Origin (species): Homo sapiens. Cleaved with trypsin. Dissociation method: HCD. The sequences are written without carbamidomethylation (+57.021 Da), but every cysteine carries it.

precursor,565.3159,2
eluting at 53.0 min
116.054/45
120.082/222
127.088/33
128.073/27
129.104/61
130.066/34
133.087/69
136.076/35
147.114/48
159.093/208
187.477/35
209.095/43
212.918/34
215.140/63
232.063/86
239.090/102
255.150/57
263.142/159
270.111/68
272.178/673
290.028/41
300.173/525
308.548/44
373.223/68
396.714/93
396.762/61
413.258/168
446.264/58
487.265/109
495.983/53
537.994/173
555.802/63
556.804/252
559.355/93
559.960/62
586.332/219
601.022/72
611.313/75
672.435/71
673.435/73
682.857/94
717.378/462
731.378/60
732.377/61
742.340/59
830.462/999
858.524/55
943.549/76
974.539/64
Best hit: WLLMVNPTR - near certain
Modifications: none | Precursor mass error: +5.2 ppm | Intensity explained: 59% | Bond coverage: 6 of 8 | Observed mass: 1128.617 Da
What each peak is: 830.462 [y7], 272.178 [a2], 300.173 [b2], 717.378 [y6], 556.804 [precursor-NH3(2+)], 586.332 [y5], 159.093 [imm(W)], 413.258 [b3], 487.265 [y4], 943.549 [y8], 373.223 [y3]